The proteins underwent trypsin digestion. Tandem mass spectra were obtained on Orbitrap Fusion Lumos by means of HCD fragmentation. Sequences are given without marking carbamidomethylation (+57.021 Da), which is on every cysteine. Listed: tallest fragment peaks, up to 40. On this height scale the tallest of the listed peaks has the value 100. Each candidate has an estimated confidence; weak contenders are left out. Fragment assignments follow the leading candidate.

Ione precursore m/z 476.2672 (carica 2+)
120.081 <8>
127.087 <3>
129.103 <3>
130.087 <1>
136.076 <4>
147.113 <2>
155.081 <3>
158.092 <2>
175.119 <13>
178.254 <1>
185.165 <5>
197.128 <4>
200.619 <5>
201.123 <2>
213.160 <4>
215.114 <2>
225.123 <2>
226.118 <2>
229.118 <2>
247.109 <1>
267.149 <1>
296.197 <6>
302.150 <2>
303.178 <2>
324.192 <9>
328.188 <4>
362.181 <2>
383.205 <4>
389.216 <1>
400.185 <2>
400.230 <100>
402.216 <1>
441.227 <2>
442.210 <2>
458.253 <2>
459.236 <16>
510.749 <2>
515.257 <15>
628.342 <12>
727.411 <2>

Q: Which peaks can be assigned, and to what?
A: [(175.119, "y1 +R"), (303.178, "y3 +GA"), (400.230, "y4 +P"), (200.619, "y4^2+"), (515.257, "y5 +D"), (628.342, "y6 +L"), (727.411, "y7 +V"), (225.123, "b2 +[Gln->pyro-Glu]-QL"), (324.192, "b3 +V"), (158.092, "y1-NH3"), (383.205, "y4-NH3"), (197.128, "a2"), (296.197, "a3"), (127.087, "PG-CO internal"), (155.081, "PG internal"), (185.165, "LV-CO internal"), (201.123, "LD-CO internal"), (213.160, "LV internal"), (226.118, "PGA internal"), (229.118, "LD internal"), (328.188, "VLD internal")]

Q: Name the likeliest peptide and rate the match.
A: [Gln->pyro-Glu]-QLVLDPGAR
P(correct): 99%
Other candidates: nothing close

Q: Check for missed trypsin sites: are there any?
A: Count: 0.

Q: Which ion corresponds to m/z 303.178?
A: That peak, m/z 303.178, is y3: the last 3 residues (GAR), charge 1+.

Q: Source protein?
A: Corrinoid/iron-sulfur protein large subunit (acsC, Q07340), residues 228 to 236; the same sequence is also encoded elsewhere (other genes: 1).